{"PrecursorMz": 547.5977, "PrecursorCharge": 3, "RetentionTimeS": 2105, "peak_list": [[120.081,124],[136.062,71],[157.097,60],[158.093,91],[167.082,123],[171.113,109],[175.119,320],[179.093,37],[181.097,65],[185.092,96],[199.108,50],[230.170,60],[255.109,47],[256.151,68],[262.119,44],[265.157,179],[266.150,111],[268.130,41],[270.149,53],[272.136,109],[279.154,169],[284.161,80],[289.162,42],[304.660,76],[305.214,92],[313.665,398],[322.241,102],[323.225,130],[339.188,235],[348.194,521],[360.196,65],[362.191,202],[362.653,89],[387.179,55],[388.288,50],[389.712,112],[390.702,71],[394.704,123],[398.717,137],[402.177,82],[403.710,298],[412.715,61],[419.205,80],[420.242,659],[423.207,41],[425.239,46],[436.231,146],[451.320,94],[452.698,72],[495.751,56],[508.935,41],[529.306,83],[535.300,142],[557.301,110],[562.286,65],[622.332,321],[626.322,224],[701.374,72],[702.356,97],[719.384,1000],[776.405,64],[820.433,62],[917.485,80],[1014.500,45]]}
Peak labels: {"175.119": "y1 +R", "289.162": "y2 +N", "436.231": "y3 +F", "535.300": "y4 +V", "622.332": "y5 +S", "719.384": "y6 +P", "360.196": "y6^2", "820.433": "y7 +T", "917.485": "y8 +P", "420.242": "b1 +[TMTpro]-D", "557.301": "b2 +H", "279.154": "b2^2", "362.653": "b3^2 +S[Phospho]", "158.093": "y1-17", "272.136": "y2-17", "419.205": "y3-17", "701.374": "y6-18", "702.356": "y6-17", "562.286": "y10-98^2", "270.149": "b2-18^2", "626.322": "b3-98", "313.665": "b3-98^2", "362.191": "b4-98^2", "402.177": "b4-18^2", "412.715": "b5-98^2", "452.698": "b5-18^2", "529.306": "a2", "157.097": "internal PS-28", "167.082": "internal PS-18", "171.113": "internal PT-28", "181.097": "internal PT-18", "185.092": "internal PS", "199.108": "internal PT", "262.119": "internal FN", "266.150": "internal PSV-18", "284.161": "internal PSV", "120.081": "immonium F", "305.214": "whole tag"}
Plausible peptides:
#1 [TMTpro]-DHS[Phospho]PTPSVFNR - 99%
Mods: a TMTpro tag on the N-terminus and phosphorylation on S3
Precursor error: +2.0 ppm
Bonds covered: 10 of 10
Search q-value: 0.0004
Residues whose order the peaks leave open: none

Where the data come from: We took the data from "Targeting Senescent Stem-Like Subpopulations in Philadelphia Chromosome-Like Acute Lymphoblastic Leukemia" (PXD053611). The sample analysed here came from Mus musculus. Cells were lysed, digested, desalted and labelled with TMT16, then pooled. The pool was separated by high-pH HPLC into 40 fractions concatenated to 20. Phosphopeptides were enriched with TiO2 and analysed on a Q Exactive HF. Recorded for this sample: run type: fraction series; material: leukemia cells from xenograft; health: CRLF2-rearranged Ph-like B-cell acute lymphoblastic leukemia; treatment: ruxolitinib in vivo; extract: TiO2 phosphopeptide enrichment; mixed channels: ruxolitinib 0, 3, 7, 28, 56 days in two xenograft models; fraction: 13. Proteins were digested with trypsin. Acquired on Q Exactive HF with HCD.